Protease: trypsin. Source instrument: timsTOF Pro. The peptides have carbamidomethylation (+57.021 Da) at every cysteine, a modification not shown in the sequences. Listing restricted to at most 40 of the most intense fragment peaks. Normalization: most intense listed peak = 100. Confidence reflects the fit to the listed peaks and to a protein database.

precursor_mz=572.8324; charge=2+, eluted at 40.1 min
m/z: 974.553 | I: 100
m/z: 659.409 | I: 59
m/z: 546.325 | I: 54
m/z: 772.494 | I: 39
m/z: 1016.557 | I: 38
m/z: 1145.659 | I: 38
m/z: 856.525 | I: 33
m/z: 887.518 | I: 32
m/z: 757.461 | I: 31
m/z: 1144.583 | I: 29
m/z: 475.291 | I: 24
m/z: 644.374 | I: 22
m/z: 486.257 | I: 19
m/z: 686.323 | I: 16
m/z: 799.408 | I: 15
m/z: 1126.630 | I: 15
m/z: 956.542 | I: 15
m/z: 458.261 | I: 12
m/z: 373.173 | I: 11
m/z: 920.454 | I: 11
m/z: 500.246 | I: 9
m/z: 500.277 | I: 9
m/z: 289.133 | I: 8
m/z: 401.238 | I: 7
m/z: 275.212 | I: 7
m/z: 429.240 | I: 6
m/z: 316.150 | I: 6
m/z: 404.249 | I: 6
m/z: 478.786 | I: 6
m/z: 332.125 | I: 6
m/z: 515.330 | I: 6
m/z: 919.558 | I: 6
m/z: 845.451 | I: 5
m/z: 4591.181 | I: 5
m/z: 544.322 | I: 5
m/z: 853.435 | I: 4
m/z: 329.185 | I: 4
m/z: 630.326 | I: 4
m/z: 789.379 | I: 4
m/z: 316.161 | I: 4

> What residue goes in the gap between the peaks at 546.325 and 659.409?
The spacing comes out at 113.084. That corresponds to leucine or isoleucine (L/I), residue mass 113.084.

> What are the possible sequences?
GISDLLAAEKK
Conf.: 99%

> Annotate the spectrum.
y2 at 275.212, internal ISD at 316.150, internal AEK at 329.185, b4 at 373.173, y3 at 404.249, y4-NH3 at 458.261, y4 at 475.291, b5 at 486.257, y10++ at 544.322, y5 at 546.325, y6 at 659.409, y7 at 772.494, y8 at 887.518, y9-H2O at 956.542, y9 at 974.553